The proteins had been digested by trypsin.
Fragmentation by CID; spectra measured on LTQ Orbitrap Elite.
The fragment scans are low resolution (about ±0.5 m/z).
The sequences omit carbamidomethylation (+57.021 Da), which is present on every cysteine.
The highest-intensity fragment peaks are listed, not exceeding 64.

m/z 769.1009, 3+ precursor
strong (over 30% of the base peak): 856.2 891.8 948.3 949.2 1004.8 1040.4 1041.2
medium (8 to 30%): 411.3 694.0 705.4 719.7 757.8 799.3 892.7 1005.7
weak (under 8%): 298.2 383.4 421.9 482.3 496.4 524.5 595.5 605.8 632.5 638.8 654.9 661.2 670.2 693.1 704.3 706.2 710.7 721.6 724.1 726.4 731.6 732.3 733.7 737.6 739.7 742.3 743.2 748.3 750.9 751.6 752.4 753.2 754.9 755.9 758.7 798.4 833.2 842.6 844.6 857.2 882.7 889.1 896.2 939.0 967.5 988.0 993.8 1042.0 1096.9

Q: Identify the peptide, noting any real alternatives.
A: ILAILADSVTTDHISPAGNIKR
Probability correct: 99%
Next best: none in contention

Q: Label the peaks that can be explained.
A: 298.2 is b3 | 411.3 is b4 | 524.5 is b5 | 654.9 is y12 2+ | 694.0 is y20 3+ | 705.4 is y13 2+ | 754.9 is y14 2+ | 798.4 is y15 2+ | 842.6 is y8 | 856.2 is y16 2+ | 891.8 is y17 2+ | 948.3 is y18 2+ | 1004.8 is y19 2+ | 1040.4 is y20 2+

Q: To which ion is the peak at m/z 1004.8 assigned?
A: m/z 1004.8 = y19 2+; the last 19 residues (ILADSVTTDHISPAGNIKR), charge 2+.

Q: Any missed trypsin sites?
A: The missed-cleavage count is 1, with no cut after K21.

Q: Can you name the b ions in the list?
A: b3, b4 and b5.

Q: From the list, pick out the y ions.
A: y8, y12, y13, y14, y15, y16, y17, y18, y19 and y20.